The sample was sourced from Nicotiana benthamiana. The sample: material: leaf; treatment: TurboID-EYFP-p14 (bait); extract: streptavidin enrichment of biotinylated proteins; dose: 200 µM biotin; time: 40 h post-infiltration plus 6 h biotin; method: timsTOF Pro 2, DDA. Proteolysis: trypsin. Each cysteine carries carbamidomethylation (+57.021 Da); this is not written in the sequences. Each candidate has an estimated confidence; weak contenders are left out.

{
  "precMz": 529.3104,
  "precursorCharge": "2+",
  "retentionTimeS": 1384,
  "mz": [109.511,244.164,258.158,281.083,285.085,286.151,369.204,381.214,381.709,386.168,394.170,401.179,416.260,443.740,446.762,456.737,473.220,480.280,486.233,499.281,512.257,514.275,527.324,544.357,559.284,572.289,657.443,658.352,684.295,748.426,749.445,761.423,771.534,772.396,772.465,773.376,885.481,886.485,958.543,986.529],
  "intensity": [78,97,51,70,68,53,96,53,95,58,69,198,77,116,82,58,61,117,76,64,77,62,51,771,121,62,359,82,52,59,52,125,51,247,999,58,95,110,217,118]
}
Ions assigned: y5 at 544.357 | y6 +I at 657.443 | y7 +D at 772.465 | y8 +W at 958.543 | b2 +VW at 286.151 | b3 +D at 401.179 | b4 +I at 514.275 | y5-NH3 at 527.324 | a2 at 258.158
Best candidate: VWDIGALRK
ID confidence: 99%
Runners-up: none
PTMs: none
Chemical formula: C49H80N14O12
Bond coverage: 4 of 8
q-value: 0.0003
Measured neutral mass: 1056.606 Da
Stretches of unproven order: G5-K9